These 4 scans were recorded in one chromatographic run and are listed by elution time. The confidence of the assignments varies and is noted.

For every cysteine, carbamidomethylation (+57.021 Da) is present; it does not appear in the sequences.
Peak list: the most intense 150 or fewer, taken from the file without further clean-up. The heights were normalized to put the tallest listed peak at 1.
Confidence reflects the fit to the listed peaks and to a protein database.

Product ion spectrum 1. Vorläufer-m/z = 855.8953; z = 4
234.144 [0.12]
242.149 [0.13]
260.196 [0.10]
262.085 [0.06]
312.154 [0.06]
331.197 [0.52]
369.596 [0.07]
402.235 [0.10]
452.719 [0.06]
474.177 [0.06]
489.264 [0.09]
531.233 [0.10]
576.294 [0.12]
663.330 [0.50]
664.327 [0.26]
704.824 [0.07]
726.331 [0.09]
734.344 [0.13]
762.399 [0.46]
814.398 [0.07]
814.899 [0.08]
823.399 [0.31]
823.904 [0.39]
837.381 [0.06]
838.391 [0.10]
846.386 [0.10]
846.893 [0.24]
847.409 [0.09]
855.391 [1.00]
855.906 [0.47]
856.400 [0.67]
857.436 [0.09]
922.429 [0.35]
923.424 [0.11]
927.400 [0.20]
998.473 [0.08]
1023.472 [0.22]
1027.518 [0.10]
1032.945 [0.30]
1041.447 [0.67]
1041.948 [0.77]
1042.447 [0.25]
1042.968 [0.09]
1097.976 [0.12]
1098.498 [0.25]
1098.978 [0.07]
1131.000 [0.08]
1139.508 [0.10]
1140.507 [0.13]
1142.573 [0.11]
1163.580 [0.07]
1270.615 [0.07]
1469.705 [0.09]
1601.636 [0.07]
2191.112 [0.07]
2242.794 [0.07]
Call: EVTSAHTAEETTGNNHSSLDLTTTCVSSSAPSK as its M+1 isotope
Confidence in the match: fairly confident
Other possibilities: -
Calculated mass: 3418.5431 Da | Matched intensity: 47% | Bonds covered: 13 of 32 | Residues the ladder does not order: E1-T7, A8-S18, L19-D20, S32-K33
Ions assigned:
m/z 234.144: y2
m/z 262.085: int TC
m/z 312.154: b3-H2O
m/z 331.197: y3
m/z 402.235: y4
m/z 452.719: y9-H2O++
m/z 489.264: y5
m/z 576.294: y6
m/z 663.330: y7
m/z 726.331: b7
m/z 762.399: y8
m/z 922.429: y9
m/z 923.424: y9 isotope
m/z 927.400: b18++
m/z 1023.472: y10
m/z 1032.945: b20-NH3++
m/z 1041.447: b20++
m/z 1041.948: b20++ isotope
m/z 1042.447: b20++ 2nd isotope
m/z 1097.976: b21++
m/z 1139.508: b22-H2O++

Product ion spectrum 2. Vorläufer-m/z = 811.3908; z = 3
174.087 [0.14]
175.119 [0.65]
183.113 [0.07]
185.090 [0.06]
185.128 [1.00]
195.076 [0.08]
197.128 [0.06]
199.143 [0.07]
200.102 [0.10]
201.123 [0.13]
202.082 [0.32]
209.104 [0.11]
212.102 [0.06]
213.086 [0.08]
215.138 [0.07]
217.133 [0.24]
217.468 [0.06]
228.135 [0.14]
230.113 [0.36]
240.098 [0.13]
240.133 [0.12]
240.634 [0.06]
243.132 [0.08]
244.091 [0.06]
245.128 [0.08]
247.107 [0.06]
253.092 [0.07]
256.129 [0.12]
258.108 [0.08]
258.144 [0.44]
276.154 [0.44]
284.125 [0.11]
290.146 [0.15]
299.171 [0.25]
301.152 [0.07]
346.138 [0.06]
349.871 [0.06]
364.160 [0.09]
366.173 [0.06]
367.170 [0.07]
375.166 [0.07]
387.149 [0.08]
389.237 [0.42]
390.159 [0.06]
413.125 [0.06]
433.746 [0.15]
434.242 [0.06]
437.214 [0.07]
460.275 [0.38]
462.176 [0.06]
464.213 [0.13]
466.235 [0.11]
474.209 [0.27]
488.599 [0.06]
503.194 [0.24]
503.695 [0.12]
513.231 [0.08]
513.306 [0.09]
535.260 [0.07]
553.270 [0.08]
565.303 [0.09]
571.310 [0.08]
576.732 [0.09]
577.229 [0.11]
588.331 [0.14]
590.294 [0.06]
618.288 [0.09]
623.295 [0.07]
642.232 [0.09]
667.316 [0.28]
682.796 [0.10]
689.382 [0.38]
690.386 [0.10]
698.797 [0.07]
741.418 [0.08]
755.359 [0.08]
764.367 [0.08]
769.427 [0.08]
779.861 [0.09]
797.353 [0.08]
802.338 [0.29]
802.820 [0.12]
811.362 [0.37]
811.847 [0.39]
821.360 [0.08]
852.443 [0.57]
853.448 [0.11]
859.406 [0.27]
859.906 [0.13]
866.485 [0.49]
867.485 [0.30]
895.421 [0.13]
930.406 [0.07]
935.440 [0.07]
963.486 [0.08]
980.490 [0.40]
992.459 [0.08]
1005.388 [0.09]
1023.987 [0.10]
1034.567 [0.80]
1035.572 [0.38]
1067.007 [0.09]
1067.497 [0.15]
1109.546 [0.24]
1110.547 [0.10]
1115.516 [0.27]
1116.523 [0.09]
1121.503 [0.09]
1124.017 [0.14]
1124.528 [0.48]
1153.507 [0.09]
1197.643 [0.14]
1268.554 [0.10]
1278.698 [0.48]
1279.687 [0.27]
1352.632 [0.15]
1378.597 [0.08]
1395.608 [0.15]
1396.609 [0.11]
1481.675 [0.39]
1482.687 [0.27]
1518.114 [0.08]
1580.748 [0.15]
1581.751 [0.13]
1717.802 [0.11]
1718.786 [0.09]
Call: AIN[+0.9840]SSGLAHVENEEQYTQALEK
Confidence in the match: leaning
Other possibilities: AINSSGLAHVENEEQYTQALEK as its M+1 isotope - doubtful
A deamidated peptide is hard to tell from a heavier isotope of the unmodified one.
Ions assigned for the leading candidate:
m/z 185.128: b2
m/z 258.144: y2-H2O
m/z 276.154: y2
m/z 301.152: int TQA
m/z 387.149: int EEQ
m/z 389.237: y3
m/z 437.214: int AHVE
m/z 460.275: y4
m/z 464.213: int YTQA
m/z 513.231: b6-H2O
m/z 571.310: y5-NH3
m/z 588.331: y5
m/z 689.382: y6
m/z 690.386: y6 isotope
m/z 852.443: y7
m/z 853.448: y7 isotope
m/z 859.406: y14++
m/z 859.906: y14++ isotope
m/z 963.486: y8-NH3
m/z 1067.007: y19++
m/z 1109.546: y9
m/z 1110.547: y9 isotope
m/z 1115.516: y20-H2O++
m/z 1124.528: y20++
m/z 1352.632: y11
m/z 1481.675: y12
m/z 1482.687: y12 isotope
m/z 1580.748: y13
m/z 1581.751: y13 isotope
m/z 1717.802: y14

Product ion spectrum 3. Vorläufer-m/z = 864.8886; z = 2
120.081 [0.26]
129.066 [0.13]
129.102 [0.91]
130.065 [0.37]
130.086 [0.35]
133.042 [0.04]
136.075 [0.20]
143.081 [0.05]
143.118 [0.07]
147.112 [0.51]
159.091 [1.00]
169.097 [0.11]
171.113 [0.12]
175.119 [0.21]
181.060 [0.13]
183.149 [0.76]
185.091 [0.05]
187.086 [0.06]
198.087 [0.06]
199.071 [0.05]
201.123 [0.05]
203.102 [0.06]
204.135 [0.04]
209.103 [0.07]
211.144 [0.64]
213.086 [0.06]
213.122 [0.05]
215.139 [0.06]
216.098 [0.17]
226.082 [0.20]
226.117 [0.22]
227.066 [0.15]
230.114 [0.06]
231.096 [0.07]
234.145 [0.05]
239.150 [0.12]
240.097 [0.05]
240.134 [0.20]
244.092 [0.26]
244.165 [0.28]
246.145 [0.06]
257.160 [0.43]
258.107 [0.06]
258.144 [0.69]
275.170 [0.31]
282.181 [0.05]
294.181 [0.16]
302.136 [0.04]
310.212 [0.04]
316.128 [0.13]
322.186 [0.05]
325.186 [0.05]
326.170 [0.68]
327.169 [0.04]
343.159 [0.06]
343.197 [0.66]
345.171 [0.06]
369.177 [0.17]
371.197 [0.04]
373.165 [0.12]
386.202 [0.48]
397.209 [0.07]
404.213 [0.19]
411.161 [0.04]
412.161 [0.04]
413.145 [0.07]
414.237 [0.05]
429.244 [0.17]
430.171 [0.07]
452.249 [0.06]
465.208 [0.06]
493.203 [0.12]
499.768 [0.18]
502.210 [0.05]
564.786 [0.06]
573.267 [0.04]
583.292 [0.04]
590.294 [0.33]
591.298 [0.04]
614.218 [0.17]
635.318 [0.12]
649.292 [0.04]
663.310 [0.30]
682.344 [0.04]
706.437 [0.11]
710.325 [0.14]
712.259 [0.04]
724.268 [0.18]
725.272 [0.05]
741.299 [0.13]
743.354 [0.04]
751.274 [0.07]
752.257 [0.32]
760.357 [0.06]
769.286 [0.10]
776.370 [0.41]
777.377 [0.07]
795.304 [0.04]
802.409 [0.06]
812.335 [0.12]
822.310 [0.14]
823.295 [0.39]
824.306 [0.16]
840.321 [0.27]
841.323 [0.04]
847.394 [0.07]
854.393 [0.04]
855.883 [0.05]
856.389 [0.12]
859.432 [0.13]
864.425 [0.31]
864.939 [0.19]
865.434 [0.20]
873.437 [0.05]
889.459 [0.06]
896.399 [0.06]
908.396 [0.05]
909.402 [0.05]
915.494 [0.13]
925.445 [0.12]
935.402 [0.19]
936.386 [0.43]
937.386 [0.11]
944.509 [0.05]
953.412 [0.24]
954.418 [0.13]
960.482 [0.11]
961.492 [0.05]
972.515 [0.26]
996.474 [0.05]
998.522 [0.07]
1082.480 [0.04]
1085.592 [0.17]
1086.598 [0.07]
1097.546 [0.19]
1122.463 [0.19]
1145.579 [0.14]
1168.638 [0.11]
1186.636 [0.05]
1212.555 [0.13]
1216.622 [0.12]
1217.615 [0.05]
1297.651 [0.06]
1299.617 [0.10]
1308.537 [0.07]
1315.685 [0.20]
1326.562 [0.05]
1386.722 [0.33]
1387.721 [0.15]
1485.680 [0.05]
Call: QDWSDHAIWWEQK
Confidence in the match: confident
Other possibilities: -
Calculated mass: 1727.7692 Da | Matched intensity: 48% | Bonds covered: 11 of 12 | Residues the ladder does not order: Q1-D2
Ions assigned:
m/z 129.102: y1-H2O
m/z 130.086: y1-NH3
m/z 147.112: y1
m/z 159.091: imm. W
m/z 209.103: int HA
m/z 216.098: a2
m/z 226.082: b2-H2O
m/z 227.066: b2-NH3
m/z 230.114: int EQ-CO
m/z 240.097: int EQ-H2O
m/z 244.092: b2
m/z 257.160: y2-H2O
m/z 258.107: int EQ
m/z 258.144: y2-NH3
m/z 275.170: y2
m/z 316.128: int WE
m/z 322.186: int HAI
m/z 345.171: int WW-CO
m/z 373.165: int WW
m/z 386.202: y3-H2O
m/z 404.213: y3
m/z 411.161: int SDHA
m/z 412.161: b3-H2O
m/z 413.145: b3-NH3
m/z 430.171: b3
m/z 502.210: int WWE
m/z 573.267: y4-NH3
m/z 590.294: y4
m/z 591.298: y4 isotope
m/z 614.218: b5-H2O
m/z 743.354: y11++
m/z 751.274: b6-H2O
m/z 752.257: b6-NH3
m/z 769.286: b6
m/z 776.370: y5
m/z 777.377: y5 isotope
m/z 812.335: a7
m/z 822.310: b7-H2O
m/z 823.295: b7-NH3
m/z 840.321: b7
m/z 841.323: b7 isotope
m/z 855.883: p-H2O++
m/z 856.389: p-NH3++
m/z 889.459: y6
m/z 935.402: b8-H2O
m/z 936.386: b8-NH3
m/z 937.386: b8-NH3 isotope
m/z 953.412: b8
m/z 954.418: b8 isotope
m/z 960.482: y7
m/z 961.492: y7 isotope
m/z 1097.546: y8
m/z 1122.463: b9-NH3
m/z 1212.555: y9
m/z 1299.617: y10
m/z 1308.537: b10-NH3
m/z 1485.680: y11

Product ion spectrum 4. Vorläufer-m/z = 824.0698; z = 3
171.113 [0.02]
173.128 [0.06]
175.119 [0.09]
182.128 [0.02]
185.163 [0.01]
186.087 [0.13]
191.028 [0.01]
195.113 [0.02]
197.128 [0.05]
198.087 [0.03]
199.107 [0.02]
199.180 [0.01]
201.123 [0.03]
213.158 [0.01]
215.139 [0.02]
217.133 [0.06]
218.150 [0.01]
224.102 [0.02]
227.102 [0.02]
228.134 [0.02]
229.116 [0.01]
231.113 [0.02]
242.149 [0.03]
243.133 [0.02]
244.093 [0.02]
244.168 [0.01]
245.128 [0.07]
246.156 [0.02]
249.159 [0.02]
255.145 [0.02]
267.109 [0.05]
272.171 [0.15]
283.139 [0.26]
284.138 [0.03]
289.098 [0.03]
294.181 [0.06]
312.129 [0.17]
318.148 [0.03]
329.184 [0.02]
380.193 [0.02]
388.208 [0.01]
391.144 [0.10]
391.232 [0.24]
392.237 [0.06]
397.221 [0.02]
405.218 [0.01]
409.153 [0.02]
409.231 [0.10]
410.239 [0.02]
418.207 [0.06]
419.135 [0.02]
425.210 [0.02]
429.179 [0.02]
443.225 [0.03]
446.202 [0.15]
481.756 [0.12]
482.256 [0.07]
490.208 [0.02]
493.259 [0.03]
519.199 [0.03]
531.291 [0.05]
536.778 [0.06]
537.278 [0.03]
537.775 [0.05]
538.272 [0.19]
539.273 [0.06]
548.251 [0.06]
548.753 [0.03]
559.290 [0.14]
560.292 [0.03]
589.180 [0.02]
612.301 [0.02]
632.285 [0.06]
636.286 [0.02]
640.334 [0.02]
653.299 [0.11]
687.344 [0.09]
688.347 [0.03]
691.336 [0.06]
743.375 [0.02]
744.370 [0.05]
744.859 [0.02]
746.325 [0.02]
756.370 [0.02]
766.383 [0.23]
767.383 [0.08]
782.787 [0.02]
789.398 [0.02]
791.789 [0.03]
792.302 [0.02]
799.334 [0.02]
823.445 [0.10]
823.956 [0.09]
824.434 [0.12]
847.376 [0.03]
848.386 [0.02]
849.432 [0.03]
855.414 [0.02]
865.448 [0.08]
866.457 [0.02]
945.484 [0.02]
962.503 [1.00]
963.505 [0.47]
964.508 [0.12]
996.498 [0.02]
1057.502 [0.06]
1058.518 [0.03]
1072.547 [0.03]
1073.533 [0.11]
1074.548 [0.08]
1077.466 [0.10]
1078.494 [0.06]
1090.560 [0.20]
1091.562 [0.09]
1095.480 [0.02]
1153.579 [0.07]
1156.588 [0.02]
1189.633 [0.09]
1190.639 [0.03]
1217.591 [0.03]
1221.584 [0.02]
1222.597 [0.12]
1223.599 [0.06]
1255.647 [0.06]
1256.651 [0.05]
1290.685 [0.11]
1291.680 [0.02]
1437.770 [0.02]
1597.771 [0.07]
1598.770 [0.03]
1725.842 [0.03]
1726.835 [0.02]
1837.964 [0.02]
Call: NAPGQYIQCFTVQPVLDEHPR as its M+1 isotope
Confidence in the match: fairly confident
Other possibilities: -
Calculated mass: 2468.1907 Da | Matched intensity: 63% | Bonds covered: 15 of 20 | Residues the ladder does not order: N1-A2, G4-I7, C9-F10
Ions assigned:
m/z 173.128: int TV-CO
m/z 175.119: y1
m/z 185.163: int VL-CO
m/z 186.087: b2
m/z 197.128: int PV
m/z 201.123: int TV
m/z 213.158: int VL
m/z 228.134: int VQ
m/z 229.116: int LD
m/z 242.149: int IQ
m/z 255.145: a3
m/z 267.109: int EH
m/z 272.171: y2
m/z 283.139: b3
m/z 289.098: int QC
m/z 318.148: y5-H2O++
m/z 329.184: int TVQ
m/z 391.144: int CFT-H2O
m/z 409.153: int CFT
m/z 409.231: y3
m/z 446.202: int PGQY
m/z 481.756: y8++
m/z 482.256: y8++ isotope
m/z 536.778: y9-H2O++
m/z 537.278: y9-H2O++ isotope
m/z 538.272: y4
m/z 539.273: y4 isotope
m/z 559.290: int PGQYI
m/z 560.292: int PGQYI isotope
m/z 653.299: y5
m/z 687.344: int PGQYIQ
m/z 688.347: int PGQYIQ isotope
m/z 691.336: int PVLDEH
m/z 744.370: b7
m/z 766.383: y6
m/z 767.383: y6 isotope
m/z 865.448: y7
m/z 866.457: y7 isotope
m/z 945.484: y8-NH3
m/z 962.503: y8
m/z 963.505: y8 isotope
m/z 964.508: y8 2nd isotope
m/z 1072.547: y9-H2O
m/z 1073.533: y9-NH3
m/z 1090.560: y9
m/z 1091.562: y9 isotope
m/z 1189.633: y10
m/z 1190.639: y10 isotope
m/z 1290.685: y11
m/z 1291.680: y11 isotope
m/z 1597.771: y13
m/z 1598.770: y13 isotope
m/z 1725.842: y14
m/z 1726.835: y14 isotope

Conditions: Source organism: Homo sapiens. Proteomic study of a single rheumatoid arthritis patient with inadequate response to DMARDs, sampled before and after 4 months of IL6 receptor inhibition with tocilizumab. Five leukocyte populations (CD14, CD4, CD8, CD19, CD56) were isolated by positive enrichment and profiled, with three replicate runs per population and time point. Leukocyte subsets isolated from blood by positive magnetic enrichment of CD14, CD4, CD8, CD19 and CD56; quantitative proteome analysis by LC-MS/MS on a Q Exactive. The sample: clinical group: rheumatoid arthritis; material: CD19+ B cells; treatment: tocilizumab; time: 4 months; method: LC-MS/MS Q Exactive. Digestion protease: trypsin. Frag. method: HCD.